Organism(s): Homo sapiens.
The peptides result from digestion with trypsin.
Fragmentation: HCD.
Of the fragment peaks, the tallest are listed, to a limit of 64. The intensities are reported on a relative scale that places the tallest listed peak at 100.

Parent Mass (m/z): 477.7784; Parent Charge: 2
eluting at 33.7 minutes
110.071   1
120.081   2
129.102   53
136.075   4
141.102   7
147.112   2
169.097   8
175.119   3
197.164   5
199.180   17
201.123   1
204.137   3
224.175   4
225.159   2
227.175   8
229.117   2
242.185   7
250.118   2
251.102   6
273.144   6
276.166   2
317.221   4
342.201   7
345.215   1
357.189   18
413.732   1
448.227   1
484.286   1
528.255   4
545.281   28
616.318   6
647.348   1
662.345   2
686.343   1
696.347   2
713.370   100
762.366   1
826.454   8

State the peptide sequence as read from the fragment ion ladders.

Since the precursor at m/z 477.7784 has charge 2+, its neutral mass is 953.542 Da.

From a start of water plus a proton (19.018), the y ions read from the C-terminal end:
y1 175.119: +156.101 = R
y3 448.227: +273.108 = perhaps C(+57.02) + L/I, or S + W (order unknown)
y4 545.281: +97.054 = P
y5 616.318: +71.037 = A
y6 713.370: +97.052 = P
y7 826.454: +113.084 = L/I
Delta (MH+ - last y): 128.10 = K

Partial sequence: KLPAP[273.108 Da]R. Any L could be I.

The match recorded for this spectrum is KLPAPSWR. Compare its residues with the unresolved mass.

SW accounts for the 273.108 gap (calc. 273.111).
Its calculated mass is 953.545 Da, and the precursor gives 953.542.

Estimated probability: 0.99
Fragment assignments: {"internal PA-CO": 141.10, "internal PA": 169.10, "y1": 175.12, "b2-H2O": 224.18, "b2-NH3": 225.16, "b2": 242.19, "y4^2": 273.14, "y6^2": 357.19, "y7^2": 413.73, "y3": 448.23, "y4-NH3": 528.26, "y4": 545.28, "y5": 616.32, "y6-NH3": 696.35, "y6": 713.37, "y7": 826.45}